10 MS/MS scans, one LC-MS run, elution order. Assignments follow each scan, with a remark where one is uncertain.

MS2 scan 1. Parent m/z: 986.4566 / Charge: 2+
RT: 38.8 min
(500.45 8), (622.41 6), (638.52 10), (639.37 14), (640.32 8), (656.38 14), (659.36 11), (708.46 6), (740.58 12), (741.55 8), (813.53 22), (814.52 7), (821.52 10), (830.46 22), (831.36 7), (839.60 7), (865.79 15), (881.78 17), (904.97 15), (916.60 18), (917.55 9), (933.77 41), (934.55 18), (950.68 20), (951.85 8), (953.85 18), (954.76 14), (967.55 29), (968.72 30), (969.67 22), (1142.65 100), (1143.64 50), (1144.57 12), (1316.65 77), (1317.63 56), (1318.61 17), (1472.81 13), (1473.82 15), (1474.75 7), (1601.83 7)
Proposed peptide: NQQEGVC(+71.04)PEGSIDNSPVK, probability 40%
Marked peaks:
(500.45 8) (b4), (622.41 6) (n/a), (638.52 10) (b6-H2O), (639.37 14) (b6-NH3), (640.32 8) (b6-NH3 isotope), (656.38 14) (b6), (659.36 11) (y6), (708.46 6) (y13^2+), (740.58 12) (n/a), (741.55 8) (n/a), (813.53 22) (b7-NH3), (814.52 7) (b7-NH3 isotope), (821.52 10) (n/a), (830.46 22) (b7), (831.36 7) (b7 isotope), (839.60 7) (n/a), (865.79 15) (y16^2+), (881.78 17) (n/a), (904.97 15) (n/a), (916.60 18) (y9), (917.55 9) (y9 isotope), (933.77 41) (n/a), (934.55 18) (n/a), (950.68 20) (n/a), (951.85 8) (n/a), (953.85 18) (n/a), (954.76 14) (n/a), (967.55 29) (n/a), (968.72 30) (n/a), (969.67 22) (n/a), (1142.65 100) (y11), (1143.64 50) (y11 isotope), (1144.57 12) (n/a), (1316.65 77) (y12), (1317.63 56) (y12 isotope), (1318.61 17) (n/a), (1472.81 13) (y14), (1473.82 15) (n/a), (1474.75 7) (n/a), (1601.83 7) (y15)

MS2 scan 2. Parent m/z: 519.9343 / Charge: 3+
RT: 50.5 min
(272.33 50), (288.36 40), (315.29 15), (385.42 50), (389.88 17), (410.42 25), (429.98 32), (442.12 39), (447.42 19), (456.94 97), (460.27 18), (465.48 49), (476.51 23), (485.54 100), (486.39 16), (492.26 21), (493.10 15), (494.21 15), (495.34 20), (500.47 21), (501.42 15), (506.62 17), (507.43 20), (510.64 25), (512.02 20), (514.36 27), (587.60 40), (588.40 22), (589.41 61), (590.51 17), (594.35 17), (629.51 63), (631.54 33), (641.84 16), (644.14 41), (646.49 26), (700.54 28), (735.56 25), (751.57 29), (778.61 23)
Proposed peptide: FKLE(+57.02)APDADELPR, probability 40% / FKLEAPD(+57.02)ADELPR, probability 30%
Too few site-determining ions to place the modification firmly.
Marked peaks, assuming the first:
(272.33 50) (y2), (288.36 40) (b4^2+), (315.29 15) (n/a), (385.42 50) (y3), (389.88 17) (n/a), (410.42 25) (n/a), (429.98 32) (b7^2+), (442.12 39) (n/a), (447.42 19) (n/a), (456.94 97) (y8^2+), (460.27 18) (n/a), (465.48 49) (b8^2+), (476.51 23) (n/a), (485.54 100) (n/a), (486.39 16) (n/a), (492.26 21) (y9^2+), (493.10 15) (n/a), (494.21 15) (n/a), (495.34 20) (n/a), (500.47 21) (n/a), (501.42 15) (n/a), (506.62 17) (n/a), (507.43 20) (n/a), (510.64 25) (n/a), (512.02 20) (n/a), (514.36 27) (n/a), (587.60 40) (b10^2+), (588.40 22) (n/a), (589.41 61) (n/a), (590.51 17) (n/a), (594.35 17) (n/a), (629.51 63) (y5), (631.54 33) (n/a), (641.84 16) (y11^2+), (644.14 41) (b11^2+), (646.49 26) (b5), (700.54 28) (y6), (735.56 25) (n/a), (751.57 29) (n/a), (778.61 23) (n/a)

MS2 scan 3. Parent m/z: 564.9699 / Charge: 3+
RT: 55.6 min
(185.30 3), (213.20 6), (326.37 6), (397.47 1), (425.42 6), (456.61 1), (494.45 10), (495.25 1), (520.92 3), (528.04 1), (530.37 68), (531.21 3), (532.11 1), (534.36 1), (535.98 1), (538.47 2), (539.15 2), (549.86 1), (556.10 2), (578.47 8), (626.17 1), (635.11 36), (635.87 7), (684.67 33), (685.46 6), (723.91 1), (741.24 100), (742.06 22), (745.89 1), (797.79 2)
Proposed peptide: VLLVIDEPH(+57.02)TDWAK, probability 35% / VLLVIDEPHTD(+57.02)WAK, probability 25% / VLLVIDE(+57.02)PHTDWAK, probability 10%
Too few site-determining ions to place the modification firmly.
Marked peaks, assuming the first:
(185.30 3) (a2), (213.20 6) (b2), (326.37 6) (b3), (397.47 1) (n/a), (425.42 6) (b4), (456.61 1) (n/a), (494.45 10) (y12^3+), (495.25 1) (n/a), (520.92 3) (y8^2+), (528.04 1) (n/a), (530.37 68) (n/a), (531.21 3) (n/a), (532.11 1) (n/a), (534.36 1) (n/a), (535.98 1) (n/a), (538.47 2) (n/a), (539.15 2) (n/a), (549.86 1) (n/a), (556.10 2) (n/a), (578.47 8) (y9^2+), (626.17 1) (n/a), (635.11 36) (y10^2+), (635.87 7) (n/a), (684.67 33) (y11^2+), (685.46 6) (n/a), (723.91 1) (n/a), (741.24 100) (y12^2+), (742.06 22) (n/a), (745.89 1) (n/a), (797.79 2) (y13^2+)

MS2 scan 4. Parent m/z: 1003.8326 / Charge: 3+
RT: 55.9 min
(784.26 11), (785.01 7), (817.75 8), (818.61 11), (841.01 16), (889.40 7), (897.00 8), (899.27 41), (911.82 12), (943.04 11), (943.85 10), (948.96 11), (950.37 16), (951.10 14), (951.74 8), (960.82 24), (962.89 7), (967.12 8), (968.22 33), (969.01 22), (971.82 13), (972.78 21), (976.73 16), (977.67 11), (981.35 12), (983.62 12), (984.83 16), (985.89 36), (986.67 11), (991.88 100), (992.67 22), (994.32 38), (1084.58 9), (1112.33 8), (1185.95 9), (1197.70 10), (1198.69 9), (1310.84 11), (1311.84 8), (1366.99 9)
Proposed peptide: QFAGPHFAAVNSNNEIIITDFHNHSVK via the M+2 peak, probability 25% / QFAGPHFAAVNSNN(+0.98)EIIITDFHNHSVK via the M+1 peak, probability 20% / QFAGPHFAAVNSN(+0.98)NEIIITDFHNHSVK via the M+1 peak, probability 20% / QFAGPHFAAVN(+0.98)SNNEIIITDFHNHSVK via the M+1 peak, probability 15%
A deamidated peptide is hard to tell from a heavier isotope of the unmodified one.
Marked peaks, assuming the first:
(784.26 11) (n/a), (785.01 7) (n/a), (817.75 8) (n/a), (818.61 11) (n/a), (841.01 16) (n/a), (889.40 7) (n/a), (897.00 8) (b17-H2O^2+), (899.27 41) (n/a), (911.82 12) (n/a), (943.04 11) (n/a), (943.85 10) (n/a), (948.96 11) (n/a), (950.37 16) (n/a), (951.10 14) (n/a), (951.74 8) (n/a), (960.82 24) (y26^3+), (962.89 7) (b18^2+), (967.12 8) (n/a), (968.22 33) (n/a), (969.01 22) (n/a), (971.82 13) (n/a), (972.78 21) (n/a), (976.73 16) (n/a), (977.67 11) (n/a), (981.35 12) (n/a), (983.62 12) (y8), (984.83 16) (n/a), (985.89 36) (n/a), (986.67 11) (n/a), (991.88 100) (y17^2+), (992.67 22) (n/a), (994.32 38) (n/a), (1084.58 9) (y9), (1112.33 8) (y20^2+), (1185.95 9) (y21^2+), (1197.70 10) (y10), (1198.69 9) (y10 isotope), (1310.84 11) (y11), (1311.84 8) (y11 isotope), (1366.99 9) (y25^2+)

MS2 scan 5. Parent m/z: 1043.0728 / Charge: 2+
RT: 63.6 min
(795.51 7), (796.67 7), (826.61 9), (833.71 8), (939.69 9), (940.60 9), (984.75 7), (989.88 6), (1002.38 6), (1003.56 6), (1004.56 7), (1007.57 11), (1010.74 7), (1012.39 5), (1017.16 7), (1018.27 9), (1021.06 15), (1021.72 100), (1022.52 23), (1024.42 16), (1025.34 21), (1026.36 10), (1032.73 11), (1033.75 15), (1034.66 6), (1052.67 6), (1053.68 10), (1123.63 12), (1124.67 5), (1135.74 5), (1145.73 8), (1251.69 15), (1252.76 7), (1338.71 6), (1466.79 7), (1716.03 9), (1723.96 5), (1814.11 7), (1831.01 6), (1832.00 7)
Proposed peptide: RPDEISQILAQSQGSITLK via the M+1 peak, probability 99%
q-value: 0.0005
Marked peaks:
(795.51 7) (n/a), (796.67 7) (n/a), (826.61 9) (b7), (833.71 8) (y8), (939.69 9) (b8), (940.60 9) (n/a), (984.75 7) (n/a), (989.88 6) (n/a), (1002.38 6) (n/a), (1003.56 6) (n/a), (1004.56 7) (n/a), (1007.57 11) (n/a), (1010.74 7) (n/a), (1012.39 5) (n/a), (1017.16 7) (n/a), (1018.27 9) (n/a), (1021.06 15) (n/a), (1021.72 100) (n/a), (1022.52 23) (n/a), (1024.42 16) (n/a), (1025.34 21) (n/a), (1026.36 10) (n/a), (1032.73 11) (y10), (1033.75 15) (p-H2O^2+), (1034.66 6) (n/a), (1052.67 6) (b9), (1053.68 10) (n/a), (1123.63 12) (b10), (1124.67 5) (b10 isotope), (1135.74 5) (n/a), (1145.73 8) (y11), (1251.69 15) (b11), (1252.76 7) (b11 isotope), (1338.71 6) (b12), (1466.79 7) (b13), (1716.03 9) (y16), (1723.96 5) (b16), (1814.11 7) (y17-NH3), (1831.01 6) (y17), (1832.00 7) (y17 isotope)

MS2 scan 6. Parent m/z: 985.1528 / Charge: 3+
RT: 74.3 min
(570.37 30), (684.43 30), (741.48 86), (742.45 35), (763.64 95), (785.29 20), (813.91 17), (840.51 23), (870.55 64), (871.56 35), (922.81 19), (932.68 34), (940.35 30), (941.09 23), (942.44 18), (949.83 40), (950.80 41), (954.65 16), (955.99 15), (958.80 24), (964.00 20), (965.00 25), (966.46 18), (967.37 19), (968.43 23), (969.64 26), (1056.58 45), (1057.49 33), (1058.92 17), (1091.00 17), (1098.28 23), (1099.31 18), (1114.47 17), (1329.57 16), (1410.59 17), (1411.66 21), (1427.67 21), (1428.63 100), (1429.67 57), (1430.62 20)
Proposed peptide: LDLWN(+0.98)LNNDTEVPTASISVEGNPALNR, probability 25% / LDLWNLN(+0.98)NDTEVPTASISVEGNPALNR, probability 25% / LDLWNLNN(+0.98)DTEVPTASISVEGNPALNR, probability 25%
Too few site-determining ions to place the modification firmly.
Marked peaks, assuming the first:
(570.37 30) (y5), (684.43 30) (y6), (741.48 86) (y7), (742.45 35) (y7 isotope), (763.64 95) (y15^2+ or b13^2+), (785.29 20) (n/a), (813.91 17) (b14^2+), (840.51 23) (b15-H2O^2+), (870.55 64) (y8 or b7), (871.56 35) (n/a), (922.81 19) (n/a), (932.68 34) (n/a), (940.35 30) (n/a), (941.09 23) (n/a), (942.44 18) (n/a), (949.83 40) (b17^2+), (950.80 41) (n/a), (954.65 16) (n/a), (955.99 15) (n/a), (958.80 24) (n/a), (964.00 20) (n/a), (965.00 25) (n/a), (966.46 18) (b8-H2O), (967.37 19) (n/a), (968.43 23) (n/a), (969.64 26) (y9), (1056.58 45) (y10), (1057.49 33) (y10 isotope), (1058.92 17) (n/a), (1091.00 17) (n/a), (1098.28 23) (b20-H2O^2+), (1099.31 18) (n/a), (1114.47 17) (n/a), (1329.57 16) (b11), (1410.59 17) (n/a), (1411.66 21) (n/a), (1427.67 21) (n/a), (1428.63 100) (b12 or y14), (1429.67 57) (n/a), (1430.62 20) (n/a)

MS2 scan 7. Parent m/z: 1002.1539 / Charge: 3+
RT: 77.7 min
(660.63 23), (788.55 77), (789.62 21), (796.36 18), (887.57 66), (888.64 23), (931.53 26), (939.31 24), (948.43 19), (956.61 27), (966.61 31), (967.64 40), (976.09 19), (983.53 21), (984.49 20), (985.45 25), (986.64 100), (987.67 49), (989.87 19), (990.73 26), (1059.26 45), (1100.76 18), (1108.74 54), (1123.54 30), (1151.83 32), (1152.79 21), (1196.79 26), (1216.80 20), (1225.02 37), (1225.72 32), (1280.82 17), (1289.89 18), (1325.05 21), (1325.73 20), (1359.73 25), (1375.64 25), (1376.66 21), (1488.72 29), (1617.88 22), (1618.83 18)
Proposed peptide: LPAQSIWC(+57.02)C(+57.02)C(+57.02)VLEN(+0.98)GDIVVGASDGIIR via the M+1 peak, probability 90%
Marked peaks:
(660.63 23) (n/a), (788.55 77) (y8), (789.62 21) (y8 isotope), (796.36 18) (n/a), (887.57 66) (y9), (888.64 23) (y9 isotope), (931.53 26) (n/a), (939.31 24) (n/a), (948.43 19) (n/a), (956.61 27) (b8), (966.61 31) (n/a), (967.64 40) (n/a), (976.09 19) (n/a), (983.53 21) (n/a), (984.49 20) (n/a), (985.45 25) (n/a), (986.64 100) (y10), (987.67 49) (y10 isotope), (989.87 19) (n/a), (990.73 26) (n/a), (1059.26 45) (b18^2+), (1100.76 18) (n/a), (1108.74 54) (b19^2+), (1123.54 30) (n/a), (1151.83 32) (n/a), (1152.79 21) (n/a), (1196.79 26) (y12-H2O), (1216.80 20) (n/a), (1225.02 37) (n/a), (1225.72 32) (n/a), (1280.82 17) (n/a), (1289.89 18) (n/a), (1325.05 21) (n/a), (1325.73 20) (n/a), (1359.73 25) (n/a), (1375.64 25) (b11), (1376.66 21) (b11 isotope), (1488.72 29) (b12), (1617.88 22) (b13), (1618.83 18) (b13 isotope)

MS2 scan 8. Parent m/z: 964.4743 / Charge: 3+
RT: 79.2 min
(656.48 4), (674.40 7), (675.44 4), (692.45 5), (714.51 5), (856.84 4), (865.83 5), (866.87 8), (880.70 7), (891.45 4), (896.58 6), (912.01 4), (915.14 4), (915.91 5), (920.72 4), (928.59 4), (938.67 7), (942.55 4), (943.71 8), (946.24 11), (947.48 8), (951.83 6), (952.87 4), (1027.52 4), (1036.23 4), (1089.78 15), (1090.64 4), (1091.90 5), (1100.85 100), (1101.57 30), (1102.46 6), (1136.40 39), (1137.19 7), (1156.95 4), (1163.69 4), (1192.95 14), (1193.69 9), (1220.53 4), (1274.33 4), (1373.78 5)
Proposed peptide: GSVTYIAPPGNYDASDVVLELEFEGVK with a sodium ion in place of a proton (+21.982 Da); the site is not settled, probability 40%
Marked peaks:
(656.48 4) (n/a), (674.40 7) (b7-H2O), (675.44 4) (b7-H2O isotope), (692.45 5) (b7), (714.51 5) (n/a), (856.84 4) (n/a), (865.83 5) (n/a), (866.87 8) (n/a), (880.70 7) (n/a), (891.45 4) (n/a), (896.58 6) (n/a), (912.01 4) (n/a), (915.14 4) (b18^2+), (915.91 5) (n/a), (920.72 4) (n/a), (928.59 4) (n/a), (938.67 7) (n/a), (942.55 4) (n/a), (943.71 8) (b10), (946.24 11) (n/a), (947.48 8) (n/a), (951.83 6) (n/a), (952.87 4) (n/a), (1027.52 4) (n/a), (1036.23 4) (b20^2+), (1089.78 15) (n/a), (1090.64 4) (n/a), (1091.90 5) (n/a), (1100.85 100) (y20^2+), (1101.57 30) (n/a), (1102.46 6) (n/a), (1136.40 39) (y21^2+), (1137.19 7) (n/a), (1156.95 4) (n/a), (1163.69 4) (n/a), (1192.95 14) (y22^2+), (1193.69 9) (n/a), (1220.53 4) (b12), (1274.33 4) (y23^2+), (1373.78 5) (n/a)

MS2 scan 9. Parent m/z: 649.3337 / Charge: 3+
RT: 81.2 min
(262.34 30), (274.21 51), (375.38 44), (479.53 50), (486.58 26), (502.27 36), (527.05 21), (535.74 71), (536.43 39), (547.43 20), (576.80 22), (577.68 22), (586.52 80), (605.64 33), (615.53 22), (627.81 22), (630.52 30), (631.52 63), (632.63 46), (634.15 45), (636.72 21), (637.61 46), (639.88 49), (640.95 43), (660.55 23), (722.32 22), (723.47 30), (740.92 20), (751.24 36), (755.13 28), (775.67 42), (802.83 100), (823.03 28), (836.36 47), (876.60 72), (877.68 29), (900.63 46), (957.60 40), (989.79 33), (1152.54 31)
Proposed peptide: TAH(+57.02)SFEQVLTDITDAIK, probability 25% / TAHSFE(+57.02)QVLTDITDAIK, probability 15%
Too few site-determining ions to place the modification firmly.
Marked peaks, assuming the first:
(262.34 30) (n/a), (274.21 51) (n/a), (375.38 44) (n/a), (479.53 50) (b8^2+), (486.58 26) (y9-H2O^2+), (502.27 36) (n/a), (527.05 21) (b9-H2O^2+), (535.74 71) (b9^2+), (536.43 39) (n/a), (547.43 20) (y5), (576.80 22) (n/a), (577.68 22) (b10-H2O^2+), (586.52 80) (b10^2+), (605.64 33) (n/a), (615.53 22) (n/a), (627.81 22) (n/a), (630.52 30) (n/a), (631.52 63) (n/a), (632.63 46) (n/a), (634.15 45) (n/a), (636.72 21) (n/a), (637.61 46) (n/a), (639.88 49) (n/a), (640.95 43) (n/a), (660.55 23) (y6), (722.32 22) (n/a), (723.47 30) (n/a), (740.92 20) (n/a), (751.24 36) (b13^2+), (755.13 28) (n/a), (775.67 42) (y7), (802.83 100) (n/a), (823.03 28) (n/a), (836.36 47) (n/a), (876.60 72) (y8), (877.68 29) (y8 isotope), (900.63 46) (b16^2+), (957.60 40) (b8), (989.79 33) (y9), (1152.54 31) (n/a)

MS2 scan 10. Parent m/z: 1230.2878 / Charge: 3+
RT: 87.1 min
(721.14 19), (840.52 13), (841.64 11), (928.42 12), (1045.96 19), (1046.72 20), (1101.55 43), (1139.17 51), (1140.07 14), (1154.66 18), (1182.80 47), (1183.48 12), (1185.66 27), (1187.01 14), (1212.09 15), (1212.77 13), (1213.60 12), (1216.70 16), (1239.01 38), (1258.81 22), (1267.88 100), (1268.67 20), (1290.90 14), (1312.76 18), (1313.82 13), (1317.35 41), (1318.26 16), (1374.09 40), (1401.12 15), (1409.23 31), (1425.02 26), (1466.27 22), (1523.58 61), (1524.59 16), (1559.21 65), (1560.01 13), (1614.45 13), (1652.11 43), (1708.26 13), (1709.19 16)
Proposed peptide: SWLGQADLALVGLSADHVWLDKPLFDQAESSYR via the M+1 peak, probability 55% / SWLGQADLALVGLSADHVWLDKPLFDQ(+0.98)AESSYR, probability 40%
A deamidated peptide is hard to tell from a heavier isotope of the unmodified one.
Marked peaks, assuming the first:
(721.14 19) (y12^2+), (840.52 13) (y7), (841.64 11) (n/a), (928.42 12) (n/a), (1045.96 19) (y17^2+), (1046.72 20) (n/a), (1101.55 43) (y30^3+), (1139.17 51) (y19^2+ or y31^3+), (1140.07 14) (n/a), (1154.66 18) (b11), (1182.80 47) (y20^2+), (1183.48 12) (n/a), (1185.66 27) (n/a), (1187.01 14) (n/a), (1212.09 15) (n/a), (1212.77 13) (n/a), (1213.60 12) (n/a), (1216.70 16) (n/a), (1239.01 38) (y21^2+), (1258.81 22) (y22-H2O^2+), (1267.88 100) (y22^2+), (1268.67 20) (n/a), (1290.90 14) (n/a), (1312.76 18) (y11), (1313.82 13) (y11 isotope), (1317.35 41) (y23^2+), (1318.26 16) (n/a), (1374.09 40) (y24^2+), (1401.12 15) (n/a), (1409.23 31) (y25^2+), (1425.02 26) (b26^2+), (1466.27 22) (n/a), (1523.58 61) (y27^2+), (1524.59 16) (n/a), (1559.21 65) (y28^2+), (1560.01 13) (n/a), (1614.45 13) (n/a), (1652.11 43) (n/a), (1708.26 13) (y31^2+), (1709.19 16) (n/a)

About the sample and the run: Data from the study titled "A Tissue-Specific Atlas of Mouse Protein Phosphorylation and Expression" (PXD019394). In terms of species, the sample is from Mus musculus. Part of a tissue atlas of mouse protein expression and phosphorylation across nine tissues. These runs hold brain protein expression profiled by GeLC-MS, with 12 gel slices, and testis phosphoproteome profiled by SCX fractionation and IMAC enrichment, with 12 fractions each injected twice. Sample details: run type: fraction series; material: brain; extract: whole proteome, in-gel tryptic digest; fraction: 6. The protease here was trypsin. Measured on LTQ Orbitrap (CID). Expect fragment mass errors of up to 0.5 m/z.